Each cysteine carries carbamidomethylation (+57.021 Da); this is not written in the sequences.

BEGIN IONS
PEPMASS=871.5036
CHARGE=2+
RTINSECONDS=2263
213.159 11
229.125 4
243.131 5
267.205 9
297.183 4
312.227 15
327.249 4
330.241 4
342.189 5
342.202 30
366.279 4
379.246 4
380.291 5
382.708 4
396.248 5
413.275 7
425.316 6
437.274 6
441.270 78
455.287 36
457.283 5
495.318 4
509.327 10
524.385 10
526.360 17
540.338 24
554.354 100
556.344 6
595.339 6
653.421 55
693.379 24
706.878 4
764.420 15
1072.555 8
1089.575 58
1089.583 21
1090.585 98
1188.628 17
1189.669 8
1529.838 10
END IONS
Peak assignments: 213.159 b2, 312.227 b3, 342.202 internal LVE, 413.275 a4, 441.270 b4, 455.287 internal LVEL, 526.360 a5, 554.354 b5, 653.421 b6, 693.379 y6, 706.878 y13-18(2+), 764.420 y7, 1072.555 y10-17, 1089.583 y10, 1529.838 y14
Ranked matches:
  VLVELVPEVAPNHVAR (prob. 90%)
Chemical formula: C79H132N22O22
Monoisotopic mass: 1740.9887 Da
Error: +2.3 ppm
Intensity explained: 58%
Backbone bonds with an ion: 7 of 15
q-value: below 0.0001
Source protein: peptidylprolyl isomerase (CCNA_01654, A0A0H3C747)

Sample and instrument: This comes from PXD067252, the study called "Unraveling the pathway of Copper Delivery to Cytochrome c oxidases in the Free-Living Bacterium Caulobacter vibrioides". Source species: Caulobacter vibrioides NA1000. The sample: strain: NA1000; material: whole cells. The peptides result from digestion with trypsin. Note that the instrument was timsTOF Pro.